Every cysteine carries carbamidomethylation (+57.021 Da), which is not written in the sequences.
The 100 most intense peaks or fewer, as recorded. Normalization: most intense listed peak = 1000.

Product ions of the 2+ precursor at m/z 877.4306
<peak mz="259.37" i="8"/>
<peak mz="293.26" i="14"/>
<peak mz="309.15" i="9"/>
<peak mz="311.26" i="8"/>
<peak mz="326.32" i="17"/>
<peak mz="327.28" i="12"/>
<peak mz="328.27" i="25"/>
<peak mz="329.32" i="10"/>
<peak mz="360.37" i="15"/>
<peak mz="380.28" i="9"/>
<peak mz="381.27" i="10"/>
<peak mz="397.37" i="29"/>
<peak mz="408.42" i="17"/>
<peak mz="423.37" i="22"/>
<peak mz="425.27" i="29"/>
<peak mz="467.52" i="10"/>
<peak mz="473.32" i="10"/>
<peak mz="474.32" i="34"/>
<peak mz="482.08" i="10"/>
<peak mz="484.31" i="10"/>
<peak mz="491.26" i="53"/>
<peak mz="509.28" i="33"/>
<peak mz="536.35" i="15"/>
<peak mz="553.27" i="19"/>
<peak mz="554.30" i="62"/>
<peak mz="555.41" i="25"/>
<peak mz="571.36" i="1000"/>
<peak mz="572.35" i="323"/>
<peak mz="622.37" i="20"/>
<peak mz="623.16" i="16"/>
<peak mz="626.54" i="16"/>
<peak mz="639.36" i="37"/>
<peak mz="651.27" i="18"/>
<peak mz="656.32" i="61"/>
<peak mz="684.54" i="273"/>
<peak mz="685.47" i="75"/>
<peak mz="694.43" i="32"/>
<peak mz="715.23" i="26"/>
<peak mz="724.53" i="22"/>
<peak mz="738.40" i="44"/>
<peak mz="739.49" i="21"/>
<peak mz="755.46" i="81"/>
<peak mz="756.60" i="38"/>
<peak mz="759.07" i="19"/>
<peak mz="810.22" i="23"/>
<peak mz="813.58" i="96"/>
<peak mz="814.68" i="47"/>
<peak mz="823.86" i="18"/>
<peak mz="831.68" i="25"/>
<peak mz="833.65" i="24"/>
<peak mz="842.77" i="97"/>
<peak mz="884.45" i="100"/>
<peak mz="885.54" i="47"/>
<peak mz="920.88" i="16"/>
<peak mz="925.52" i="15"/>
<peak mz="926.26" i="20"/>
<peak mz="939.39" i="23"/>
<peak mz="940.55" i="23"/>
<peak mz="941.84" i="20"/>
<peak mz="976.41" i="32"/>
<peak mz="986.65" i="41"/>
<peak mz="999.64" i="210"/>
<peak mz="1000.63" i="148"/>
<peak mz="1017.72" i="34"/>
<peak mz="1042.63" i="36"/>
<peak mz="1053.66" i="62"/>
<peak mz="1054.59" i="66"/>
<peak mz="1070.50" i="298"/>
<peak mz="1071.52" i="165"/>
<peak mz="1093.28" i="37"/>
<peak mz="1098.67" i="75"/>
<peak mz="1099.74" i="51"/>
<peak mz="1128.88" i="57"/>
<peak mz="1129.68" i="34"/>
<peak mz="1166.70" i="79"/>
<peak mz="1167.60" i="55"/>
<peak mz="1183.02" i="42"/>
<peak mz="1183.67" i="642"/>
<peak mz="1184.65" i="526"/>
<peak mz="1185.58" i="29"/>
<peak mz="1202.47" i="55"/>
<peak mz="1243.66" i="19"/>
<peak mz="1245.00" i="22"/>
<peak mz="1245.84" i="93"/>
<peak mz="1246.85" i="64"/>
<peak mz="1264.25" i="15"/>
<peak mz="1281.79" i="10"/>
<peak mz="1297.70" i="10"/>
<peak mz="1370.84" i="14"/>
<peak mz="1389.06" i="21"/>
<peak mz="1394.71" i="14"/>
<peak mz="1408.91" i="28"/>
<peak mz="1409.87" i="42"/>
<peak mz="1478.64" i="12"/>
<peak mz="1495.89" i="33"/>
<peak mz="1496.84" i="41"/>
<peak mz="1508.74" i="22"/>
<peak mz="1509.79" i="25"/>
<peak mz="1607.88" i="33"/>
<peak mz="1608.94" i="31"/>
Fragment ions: 1070.50 [a9], 999.64 [y8 or b8], 884.45 [y7-H2O], 1245.84 [b10], 755.46 [b6 or y6], 1098.67 [b9], 1246.85 [b10 M+1], 656.32 [y5], 1099.74 [b9 M+1], 1409.87 [y11], 639.36 [y5-NH3], 1607.88 [b13], 509.28 [y4], 1608.94 [b13 M+1], 328.27 [b3-NH3]
Best candidate: NMVHWSPFVM(+15.99)SFKK
P(correct): 90%
Other candidates: nothing close
Molecular formula: C82H120N20O19S2
Theoretical neutral mass: 1752.8480 Da
Precursor mass error: -0.8 ppm
Explained intensity: 19%
Backbone bonds with an ion: 4 of 13
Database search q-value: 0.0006
Taxon: Homo sapiens
Neutral mass: 1752.847 Da
Stretches of unproven order: N1-V3, H4-V9, S11-K13

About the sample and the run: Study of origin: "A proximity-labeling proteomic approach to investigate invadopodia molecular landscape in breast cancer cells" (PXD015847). The biological material was derived from Homo sapiens. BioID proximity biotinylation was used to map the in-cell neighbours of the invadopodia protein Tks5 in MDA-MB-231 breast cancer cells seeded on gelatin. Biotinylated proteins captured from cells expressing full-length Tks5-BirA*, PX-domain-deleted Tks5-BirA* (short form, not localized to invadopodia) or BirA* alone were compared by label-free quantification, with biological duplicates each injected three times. Recorded for this sample: strain: MDA-MB-231; material: cells; extract: avidin pulldown of biotinylated proteins. Enzyme: trypsin. Measured on LTQ Orbitrap Velos. MS2 resolution: low (0.5 m/z tolerance).